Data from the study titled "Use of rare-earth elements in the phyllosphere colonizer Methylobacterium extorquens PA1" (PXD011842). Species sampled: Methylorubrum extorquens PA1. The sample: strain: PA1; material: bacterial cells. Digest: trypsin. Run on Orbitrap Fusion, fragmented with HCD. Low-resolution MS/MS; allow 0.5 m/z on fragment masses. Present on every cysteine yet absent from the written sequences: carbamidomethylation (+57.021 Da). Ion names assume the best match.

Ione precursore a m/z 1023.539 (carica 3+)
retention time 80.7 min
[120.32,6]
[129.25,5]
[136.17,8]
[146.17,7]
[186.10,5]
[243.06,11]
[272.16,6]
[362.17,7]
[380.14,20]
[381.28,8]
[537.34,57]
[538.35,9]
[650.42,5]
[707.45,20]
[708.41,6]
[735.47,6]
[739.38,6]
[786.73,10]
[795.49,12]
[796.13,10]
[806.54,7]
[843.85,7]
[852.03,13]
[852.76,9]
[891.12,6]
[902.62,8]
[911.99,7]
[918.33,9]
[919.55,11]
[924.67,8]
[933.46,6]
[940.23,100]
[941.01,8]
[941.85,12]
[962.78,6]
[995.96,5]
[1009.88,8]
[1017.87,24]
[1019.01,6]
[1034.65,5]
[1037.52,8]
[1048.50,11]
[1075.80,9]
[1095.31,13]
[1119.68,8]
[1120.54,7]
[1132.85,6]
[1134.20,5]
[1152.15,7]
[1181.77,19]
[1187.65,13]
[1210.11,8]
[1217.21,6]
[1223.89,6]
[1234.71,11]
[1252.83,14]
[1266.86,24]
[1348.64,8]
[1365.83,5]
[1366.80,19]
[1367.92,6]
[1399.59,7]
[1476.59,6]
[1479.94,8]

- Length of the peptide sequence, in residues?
  It contains 28 residues.

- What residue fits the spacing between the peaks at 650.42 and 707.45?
  A residue mass of 57.02, that of glycine (G), matches the observed gap of 57.03.

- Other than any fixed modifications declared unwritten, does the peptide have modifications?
  Negative.

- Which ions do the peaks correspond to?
  272.16,y_2
537.34,y_5
538.35,y_5 isotope
650.42,y_6
707.45,y_7
708.41,y_7 isotope
786.73,b_14-H2O++ or b_14-NH3++
795.49,b_14++
806.54,y_8
852.03,b_15++ or y_16-H2O++
902.62,y_9-NH3
918.33,y_17++
919.55,y_9
941.85,y_26+++
1034.65,y_10
1037.52,y_20-H2O++
1048.50,b_9
1075.80,b_19++
1119.68,b_10
1120.54,b_10 isotope
1181.77,y_11 or b_21++
1210.11,b_22++
1234.71,b_11
1266.86,b_23++
1348.64,b_12
1366.80,y_13
1367.92,y_13 isotope
1479.94,y_14

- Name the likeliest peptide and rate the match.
  VFQGEREMAADNKLLGQFDLVGIPPAPR, probability 99%

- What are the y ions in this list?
  y2, y5, y6, y7, y8, y9, y10, y13, y14, y17 and y26.

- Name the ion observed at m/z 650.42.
  The peak at m/z 650.42 comes from y_6, that is, the last 6 residues (IPPAPR), charge 1+.